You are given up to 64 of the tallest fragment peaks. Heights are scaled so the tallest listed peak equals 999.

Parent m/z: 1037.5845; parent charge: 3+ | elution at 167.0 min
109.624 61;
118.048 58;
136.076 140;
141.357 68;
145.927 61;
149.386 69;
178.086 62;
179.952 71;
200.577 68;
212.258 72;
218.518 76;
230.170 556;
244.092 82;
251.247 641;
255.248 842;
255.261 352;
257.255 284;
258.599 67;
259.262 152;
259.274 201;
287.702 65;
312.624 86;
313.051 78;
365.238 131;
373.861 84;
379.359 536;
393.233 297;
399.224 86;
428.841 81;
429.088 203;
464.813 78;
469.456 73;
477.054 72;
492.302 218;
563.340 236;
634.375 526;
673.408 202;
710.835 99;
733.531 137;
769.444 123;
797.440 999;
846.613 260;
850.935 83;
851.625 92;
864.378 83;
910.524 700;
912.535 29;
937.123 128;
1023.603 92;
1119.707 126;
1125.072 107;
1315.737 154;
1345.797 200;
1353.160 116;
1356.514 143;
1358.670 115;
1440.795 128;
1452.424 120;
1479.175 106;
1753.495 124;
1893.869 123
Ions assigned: 136.076 (imm. Y), 230.170 (cleaved tag), 365.238 (a_1), 393.233 (b_1), 492.302 (b_2), 563.340 (b_3), 634.375 (b_4), 673.408 (y_8^2+), 733.531 (y_2), 769.444 (a_5), 797.440 (b_5), 846.613 (y_3), 910.524 (b_6), 1023.603 (b_7), 1119.707 (y_6), 1345.797 (y_8)
Candidate sequences: {"[TMT6plex]-YVAAYLLSALGGNENPEASDIK[TMT6plex]K[TMT6plex]": "99%"}
Monoisotopic mass: 3109.7268 Da
Precursor error: +1.6 ppm
Cleavages seen: 11 of 22
Protein's organism: Cyprinodon variegatus
Measured neutral mass: 3109.732 Da
Order not fixed by the main ion series: S8-N15, P16-E17, A18-D20

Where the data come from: Species: Cyprinodon variegatus. Conditions of this sample: run type: fraction series; material: liver; sex: male; TMT mix: 5 ethinyl estradiol 100 ng/L pools and 5 solvent control (DMSO) pools; time: 7 days exposure. Enzyme: trypsin. Acquired on LTQ Orbitrap Elite.